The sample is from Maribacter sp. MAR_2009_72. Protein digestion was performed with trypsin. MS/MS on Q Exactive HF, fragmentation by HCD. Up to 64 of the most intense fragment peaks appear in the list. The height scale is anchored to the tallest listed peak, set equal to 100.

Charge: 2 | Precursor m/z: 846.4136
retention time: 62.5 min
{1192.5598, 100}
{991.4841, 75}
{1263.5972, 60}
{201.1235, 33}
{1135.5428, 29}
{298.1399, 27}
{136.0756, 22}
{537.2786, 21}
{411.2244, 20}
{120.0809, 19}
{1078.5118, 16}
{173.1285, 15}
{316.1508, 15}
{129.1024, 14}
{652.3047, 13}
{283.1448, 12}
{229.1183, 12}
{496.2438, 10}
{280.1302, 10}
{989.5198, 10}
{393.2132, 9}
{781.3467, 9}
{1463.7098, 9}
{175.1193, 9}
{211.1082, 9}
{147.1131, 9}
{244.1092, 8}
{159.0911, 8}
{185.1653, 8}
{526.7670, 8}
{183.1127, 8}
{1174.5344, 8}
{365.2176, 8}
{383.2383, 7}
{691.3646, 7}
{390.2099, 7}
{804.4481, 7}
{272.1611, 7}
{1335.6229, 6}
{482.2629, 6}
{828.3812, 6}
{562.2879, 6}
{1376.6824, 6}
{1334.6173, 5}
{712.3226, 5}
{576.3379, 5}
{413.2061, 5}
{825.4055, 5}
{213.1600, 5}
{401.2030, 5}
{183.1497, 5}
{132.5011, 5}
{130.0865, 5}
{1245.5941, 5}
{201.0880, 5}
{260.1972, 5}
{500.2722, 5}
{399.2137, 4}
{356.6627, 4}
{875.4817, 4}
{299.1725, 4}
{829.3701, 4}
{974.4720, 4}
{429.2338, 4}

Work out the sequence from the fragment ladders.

Precursor m/z = 846.4136, charge = 2+, neutral mass = 1690.813 Da.

y series, reading in from the C-terminus, initial value water plus a proton (19.018):
y1 175.1193: +156.1015 = R
y3 390.2099: +215.0906 = a gap that fits N + T, or Q + S (order open)
y4 537.2786: +147.0687 = F
y5 652.3047: +115.0261 = D
y6 781.3467: +129.0420 = E
y8 991.4841: +210.1374 = a gap that fits L/I + P (order open)
y9 1078.5118: +87.0277 = S
y10 1135.5428: +57.0310 = G
y11 1192.5598: +57.0170 = G
y12 1263.5972: +71.0374 = A
y13 1376.6824: +113.0852 = L/I
y14 1463.7098: +87.0274 = S
The gap from the last y ion to the whole peptide (MH+) is 228.11, which corresponds to a gap that fits D + L/I, or E + V, or M + P (order open)

With a proton (1.007) as the starting point, the b ladder from the N-terminus reads:
b2 229.1183: +228.1110 = a gap that fits D + L/I, or E + V, or M + P (order open)
b3 316.1508: +87.0325 = S
b4 429.2338: +113.0830 = L/I
b5 500.2722: +71.0384 = A

Putting the steps together: [gap 228.1110]SLAGGS[gap 210.1374]EDF[gap 215.0906]R. This is not a full sequence. Any L could be I.

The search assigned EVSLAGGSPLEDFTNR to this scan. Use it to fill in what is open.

228.1110: EV, 228.111 by calculation
210.1374: PL, 210.137 by calculation
215.0906: TN, 215.091 by calculation
The peptide's calculated mass is 1690.816 Da.

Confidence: secure
Peak assignments:
imm(F)	120.0809
y1	175.1193
a2	201.1235
b2-H2O	211.1082
b2	229.1183
int SLA	272.1611
b3-H2O	298.1399
int LAGG	299.1725
b3	316.1508
y3	390.2099
b4-H2O	411.2244
b4	429.2338
b5-H2O	482.2629
y8 2+	496.2438
b5	500.2722
y4	537.2786
y5	652.3047
y6	781.3467
y8	991.4841
y9	1078.5118
y10	1135.5428
y11	1192.5598
y12-H2O	1245.5941
y12	1263.5972
y13	1376.6824
y14	1463.7098